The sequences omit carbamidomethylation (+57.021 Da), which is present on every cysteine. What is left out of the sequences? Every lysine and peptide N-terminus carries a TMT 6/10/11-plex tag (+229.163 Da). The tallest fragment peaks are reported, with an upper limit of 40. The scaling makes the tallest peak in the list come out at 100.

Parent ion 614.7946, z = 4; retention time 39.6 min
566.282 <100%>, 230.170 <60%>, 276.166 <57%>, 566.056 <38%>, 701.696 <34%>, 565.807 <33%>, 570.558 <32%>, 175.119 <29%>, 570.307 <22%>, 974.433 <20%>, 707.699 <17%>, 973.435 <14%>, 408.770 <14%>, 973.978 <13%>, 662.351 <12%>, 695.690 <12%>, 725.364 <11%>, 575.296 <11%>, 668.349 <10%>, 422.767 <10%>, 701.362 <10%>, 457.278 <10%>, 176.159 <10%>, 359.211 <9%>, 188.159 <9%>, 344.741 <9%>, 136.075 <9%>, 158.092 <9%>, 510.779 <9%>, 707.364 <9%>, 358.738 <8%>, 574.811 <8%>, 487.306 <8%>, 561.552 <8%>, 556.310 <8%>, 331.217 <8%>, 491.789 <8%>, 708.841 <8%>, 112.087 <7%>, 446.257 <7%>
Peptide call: EKQS[Phospho]S[Phospho]EEEEKETR - almost certain
PTMs: phosphorylation on S4 and phosphorylation on S5
Molecular formula: C87[13C]12H167N22[15N]3O42P2
Theoretical neutral mass: 2455.1489 Da
Precursor error: +0.1 ppm
Explained intensity: 33%
Measured neutral mass: 2455.149 Da
Peak labels:
566.282 <100%> <?>, 230.170 <60%> <cleaved tag>, 276.166 <57%> <y2>, 566.056 <38%> <?>, 701.696 <34%> <?>, 565.807 <33%> <?>, 570.558 <32%> <?>, 175.119 <29%> <y1>, 570.307 <22%> <?>, 974.433 <20%> <?>, 707.699 <17%> <?>, 973.435 <14%> <?>, 408.770 <14%> <?>, 973.978 <13%> <?>, 662.351 <12%> <?>, 695.690 <12%> <?>, 725.364 <11%> <?>, 575.296 <11%> <y7++>, 668.349 <10%> <?>, 422.767 <10%> <b3++>, 701.362 <10%> <?>, 457.278 <10%> <b4-H3PO4++>, 176.159 <10%> <?>, 359.211 <9%> <b1>, 188.159 <9%> <?>, 344.741 <9%> <?>, 136.075 <9%> <?>, 158.092 <9%> <y1-NH3>, 510.779 <9%> <y6++>, 707.364 <9%> <?>, 358.738 <8%> <b2++>, 574.811 <8%> <?>, 487.306 <8%> <?>, 561.552 <8%> <?>, 556.310 <8%> <?>, 331.217 <8%> <a1>, 491.789 <8%> <?>, 708.841 <8%> <?>, 112.087 <7%> <Imm-R-NH3>, 446.257 <7%> <y5++>

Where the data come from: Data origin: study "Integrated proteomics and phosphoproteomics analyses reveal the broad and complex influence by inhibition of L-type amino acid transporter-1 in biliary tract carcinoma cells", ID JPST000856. Sample source (organism): Homo sapiens. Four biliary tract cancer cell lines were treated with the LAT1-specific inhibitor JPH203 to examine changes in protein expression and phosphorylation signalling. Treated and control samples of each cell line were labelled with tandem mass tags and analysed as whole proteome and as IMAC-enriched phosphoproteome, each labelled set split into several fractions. Digestion of the proteins employed trypsin. Run on Q Exactive.